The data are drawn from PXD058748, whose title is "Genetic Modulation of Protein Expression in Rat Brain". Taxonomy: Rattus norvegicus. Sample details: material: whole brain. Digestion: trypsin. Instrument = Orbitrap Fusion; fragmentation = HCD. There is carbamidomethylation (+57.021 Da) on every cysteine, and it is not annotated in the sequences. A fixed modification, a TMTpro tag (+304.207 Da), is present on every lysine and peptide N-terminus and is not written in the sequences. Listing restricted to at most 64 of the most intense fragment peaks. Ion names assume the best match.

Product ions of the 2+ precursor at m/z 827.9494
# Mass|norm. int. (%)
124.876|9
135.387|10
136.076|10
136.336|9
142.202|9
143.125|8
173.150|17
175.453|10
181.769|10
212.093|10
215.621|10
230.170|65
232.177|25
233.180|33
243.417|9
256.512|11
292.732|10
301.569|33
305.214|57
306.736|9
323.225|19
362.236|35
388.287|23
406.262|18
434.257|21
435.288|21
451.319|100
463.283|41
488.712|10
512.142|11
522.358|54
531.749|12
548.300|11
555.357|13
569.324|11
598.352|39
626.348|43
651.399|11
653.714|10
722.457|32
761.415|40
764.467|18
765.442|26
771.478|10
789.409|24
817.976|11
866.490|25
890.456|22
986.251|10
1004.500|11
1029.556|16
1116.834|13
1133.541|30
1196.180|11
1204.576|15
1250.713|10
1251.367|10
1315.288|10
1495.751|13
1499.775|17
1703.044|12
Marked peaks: y1 at 451.32; y2 at 522.36; y3 at 651.40; y4 at 765.44; y5 at 866.49; y6 at 1029.56; b1 at 362.24; b2 at 463.28; b3 at 626.35; b4 at 789.41; b5 at 890.46; b6 at 1004.50; b7 at 1133.54; b8 at 1204.58; a2 at 435.29; a3 at 598.35; a4 at 761.42; immonium Y at 136.08; cleaved tag at 305.21
Proposed peptide: GTYYTNEAK
Est. probability: 0.99
Modifications: only the fixed ones; Theoretical neutral mass: 1653.8859 Da; Precursor mass error: -1.0 ppm; Matched intensity: 49%; Bonds covered: 8 of 8; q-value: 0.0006; Source protein: Glycophorin-C (Gypc, Q6XFR6); Position in protein: 56-64; Neutral mass: 1653.884 Da